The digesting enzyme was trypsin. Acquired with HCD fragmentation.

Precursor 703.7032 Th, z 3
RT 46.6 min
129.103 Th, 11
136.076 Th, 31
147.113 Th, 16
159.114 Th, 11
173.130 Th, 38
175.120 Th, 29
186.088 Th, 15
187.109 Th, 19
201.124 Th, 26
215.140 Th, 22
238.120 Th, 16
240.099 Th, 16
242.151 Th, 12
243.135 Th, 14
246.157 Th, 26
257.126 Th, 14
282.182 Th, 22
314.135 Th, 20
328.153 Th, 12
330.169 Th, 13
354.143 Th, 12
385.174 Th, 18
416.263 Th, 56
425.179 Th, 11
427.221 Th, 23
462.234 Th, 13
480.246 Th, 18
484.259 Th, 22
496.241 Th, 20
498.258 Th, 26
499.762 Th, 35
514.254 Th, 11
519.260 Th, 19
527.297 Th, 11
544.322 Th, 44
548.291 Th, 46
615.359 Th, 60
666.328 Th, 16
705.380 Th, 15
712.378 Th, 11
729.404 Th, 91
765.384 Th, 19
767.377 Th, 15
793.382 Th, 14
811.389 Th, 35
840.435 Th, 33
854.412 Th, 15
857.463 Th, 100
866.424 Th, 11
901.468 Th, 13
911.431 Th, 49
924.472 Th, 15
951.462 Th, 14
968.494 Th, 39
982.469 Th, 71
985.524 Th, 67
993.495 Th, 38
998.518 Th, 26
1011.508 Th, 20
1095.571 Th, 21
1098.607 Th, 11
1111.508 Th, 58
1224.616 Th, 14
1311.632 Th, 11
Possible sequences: {"IGPTEPSELSIQQNAQGLAR": "99%"}
Mods: none | Formula: C89H149N27O32 | Share of listed intensity explained: 61% | Bond coverage: 13 of 19 | Order not fixed by the main ion series: G2-E5, P6-E8, G17-L18
Fragment annotation:
* 173.130 = LS-CO internal
* 175.120 = y1
* 186.088 = NA internal
* 201.124 = LS internal
* 215.140 = EL-CO internal
* 242.151 = IQ internal
* 243.135 = EL internal
* 246.157 = y2
* 257.126 = QQ internal
* 314.135 = EPS internal
* 328.153 = PTE internal
* 330.169 = SEL internal
* 385.174 = GPTE internal
* 416.263 = y4
* 427.221 = PSEL internal
* 480.246 = b5-H2O
* 498.258 = b5
* 514.254 = PSELS internal
* 527.297 = y5-NH3
* 544.322 = y5
* 615.359 = y6
* 705.380 = y13-H2O++
* 712.378 = y7-NH3
* 729.404 = y7
* 793.382 = b8-H2O
* 811.389 = b8
* 840.435 = y8-NH3
* 857.463 = y8
* 924.472 = b9
* 968.494 = y9-NH3
* 985.524 = y9
* 993.495 = b10-H2O
* 998.518 = y19++
* 1011.508 = b10
* 1098.607 = y10